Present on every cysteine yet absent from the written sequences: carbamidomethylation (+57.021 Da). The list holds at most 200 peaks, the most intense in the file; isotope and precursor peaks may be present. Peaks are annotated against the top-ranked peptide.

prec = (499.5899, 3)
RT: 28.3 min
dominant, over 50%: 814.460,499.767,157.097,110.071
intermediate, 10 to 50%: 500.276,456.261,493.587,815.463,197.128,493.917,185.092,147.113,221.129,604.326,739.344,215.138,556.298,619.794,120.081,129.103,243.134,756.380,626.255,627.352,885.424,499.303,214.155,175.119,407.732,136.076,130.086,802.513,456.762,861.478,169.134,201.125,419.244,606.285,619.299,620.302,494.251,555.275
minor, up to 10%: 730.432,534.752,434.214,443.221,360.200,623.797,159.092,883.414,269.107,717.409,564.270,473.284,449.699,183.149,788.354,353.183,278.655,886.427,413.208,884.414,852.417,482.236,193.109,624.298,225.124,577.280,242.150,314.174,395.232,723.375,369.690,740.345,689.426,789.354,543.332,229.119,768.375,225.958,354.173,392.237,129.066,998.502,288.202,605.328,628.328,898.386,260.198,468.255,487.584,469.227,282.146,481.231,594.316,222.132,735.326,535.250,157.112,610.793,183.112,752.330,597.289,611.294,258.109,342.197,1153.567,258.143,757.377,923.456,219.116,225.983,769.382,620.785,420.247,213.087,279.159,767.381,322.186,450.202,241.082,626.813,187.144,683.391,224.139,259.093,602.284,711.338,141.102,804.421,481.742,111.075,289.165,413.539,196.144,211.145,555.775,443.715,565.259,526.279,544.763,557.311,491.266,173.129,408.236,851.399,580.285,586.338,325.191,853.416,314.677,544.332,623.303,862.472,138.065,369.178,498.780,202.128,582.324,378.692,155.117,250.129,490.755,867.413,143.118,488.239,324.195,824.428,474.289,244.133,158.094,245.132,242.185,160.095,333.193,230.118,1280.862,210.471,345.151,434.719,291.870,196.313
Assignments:
H immonium: 110.071
H immonium isotope: 111.075
y1-17: 158.094
y1: 175.119
a2: 214.155
b2-18: 224.139
b2-17: 225.124
b2: 242.150
y4^2: 278.655
y4^2 isotope: 279.159
y2: 288.202
y5^2: 314.174
y5^2 isotope: 314.677
b3-17: 353.183
y6-18^2: 369.690
y6^2: 378.692
y3: 419.244
y3 isotope: 420.247
y7-18^2: 434.214
y7-18^2 isotope: 434.719
y7^2: 443.221
b4-18: 481.231
y8-18^2: 490.755
precursor-18^3: 493.587
precursor-18^3 isotope: 493.917
precursor-18^3 2nd isotope: 494.251
y9-18^2: 555.275
y9-18^2 isotope: 555.775
y4: 556.298
y9^2: 564.270
b5-18: 594.316
y10-18^2: 619.299
y10-17^2: 619.794
b6-18: 723.375
y6-17: 739.344
y6-17 isotope: 740.345
y6: 756.380
y6 isotope: 757.377
b7-18: 852.417
b7-18 isotope: 853.416
y7-18: 867.413
y7: 885.424
y7 isotope: 886.427
b8-18: 923.456
y8: 998.502
Suggested sequence: QLQELEEAHMLR
Confidence in the match: 0.99
Not ruled out: none
PTMs: none
Chemical formula: C63H105N19O21S
Mass error: +1.7 ppm
Neutral mass: 1495.748 Da
Residues whose order the peaks leave open: Q1-L2
Probably co-isolated: SPPLMIAGGR [z=2] - b2 185.092, b3 282.146, y4 360.200, y5 473.284, y6 604.326, y7 717.409, y8 814.460, b9 824.428

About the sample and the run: Source organism: Scophthalmus maximus. Sample conditions: material: liver lipid droplets; time: 48 hours post-injection; treatment: PBS injection (control). Digestion of the proteins employed trypsin. Spectra were acquired by HCD fragmentation; the instrument was Q Exactive HF.